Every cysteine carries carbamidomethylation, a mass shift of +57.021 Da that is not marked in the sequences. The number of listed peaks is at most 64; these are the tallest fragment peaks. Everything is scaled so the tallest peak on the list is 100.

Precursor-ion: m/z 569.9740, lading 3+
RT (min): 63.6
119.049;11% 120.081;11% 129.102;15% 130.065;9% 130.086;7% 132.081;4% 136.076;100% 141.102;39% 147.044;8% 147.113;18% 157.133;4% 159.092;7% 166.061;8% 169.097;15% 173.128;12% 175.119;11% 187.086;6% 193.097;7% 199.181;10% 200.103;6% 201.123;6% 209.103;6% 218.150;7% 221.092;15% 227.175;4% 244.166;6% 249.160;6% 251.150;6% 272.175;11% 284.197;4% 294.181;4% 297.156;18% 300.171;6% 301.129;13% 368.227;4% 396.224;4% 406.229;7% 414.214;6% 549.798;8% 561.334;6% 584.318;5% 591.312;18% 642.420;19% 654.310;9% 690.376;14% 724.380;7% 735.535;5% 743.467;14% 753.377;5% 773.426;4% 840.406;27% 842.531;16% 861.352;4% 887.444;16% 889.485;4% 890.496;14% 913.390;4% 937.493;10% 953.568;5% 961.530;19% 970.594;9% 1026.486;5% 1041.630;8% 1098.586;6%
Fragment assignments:
ion	m/z
y(1)	147.113
y(2)	218.150
y(4)	406.229
y(6)	591.312
y(7)	690.376
y(9)	890.496
y(10)	961.530
y(11)	1098.586
y(11)++	549.798
b(2)	221.092
y(1)-H2O	129.102
y(1)-NH3	130.086
y(2)-NH3	201.123
b(8)-H2O	887.444
a(2)	193.097
internal-GLI	284.197
internal-IYH	414.214
imm. Y	136.076
Rank 1: YGLIYHASLVGQTSAK (prob. 99%)
Molecular formula: C78H122N20O23
Theoretical neutral mass: 1706.8992 Da
Precursor mass error: +0.6 ppm
Share of listed intensity explained: 41%
Backbone bonds with an ion: 9 of 15
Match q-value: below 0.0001
Protein match: Nucleolar protein 58 (nop58, A0A8C4H7H3)
Protein positions: 339-354
Taxon: Dicentrarchus labrax
Measured neutral mass: 1706.900 Da
Order not fixed by the main ion series: Y1-G2, L3-Y5, S8-L9, G11-Q12, T13-S14

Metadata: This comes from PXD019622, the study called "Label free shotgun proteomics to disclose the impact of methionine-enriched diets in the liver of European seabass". Sample source (organism): Dicentrarchus labrax. The sample: material: liver; time: 85 days of feeding. Proteolysis was carried out with trypsin. The experiment used Q Exactive as its mass spectrometer.